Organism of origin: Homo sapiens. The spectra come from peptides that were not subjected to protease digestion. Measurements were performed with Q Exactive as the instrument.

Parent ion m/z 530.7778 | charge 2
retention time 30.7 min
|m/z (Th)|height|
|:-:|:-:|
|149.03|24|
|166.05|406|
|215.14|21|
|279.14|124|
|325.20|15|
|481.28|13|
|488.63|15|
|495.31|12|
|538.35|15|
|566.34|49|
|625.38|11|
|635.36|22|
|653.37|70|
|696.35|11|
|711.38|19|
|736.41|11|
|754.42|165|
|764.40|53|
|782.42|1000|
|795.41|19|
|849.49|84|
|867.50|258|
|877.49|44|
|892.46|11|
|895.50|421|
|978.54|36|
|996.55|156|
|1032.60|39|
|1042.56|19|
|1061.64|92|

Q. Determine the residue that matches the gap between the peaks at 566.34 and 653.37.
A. Here the gap is 87.03, a match for serine (S) with its residue mass of 87.03.

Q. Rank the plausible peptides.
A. APRLGASEIM[+15.9949] (firm, 99%)

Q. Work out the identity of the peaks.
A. 166.05 (y1), 215.14 (y2-CH4SO), 279.14 (y2), 325.20 (b3), 538.35 (a6), 566.34 (b6), 625.38 (a7), 635.36 (b7-H2O), 653.37 (b7), 754.42 (a8), 764.40 (b8-H2O), 782.42 (b8), 867.50 (a9), 877.49 (b9-H2O), 892.46 (y8), 895.50 (b9)

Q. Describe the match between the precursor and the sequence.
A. Calculated m/z 530.7764 implies an error of +2.6 ppm.

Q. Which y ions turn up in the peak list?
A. y1, y2 and y8.

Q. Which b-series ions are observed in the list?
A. b3, b6, b7, b8 and b9.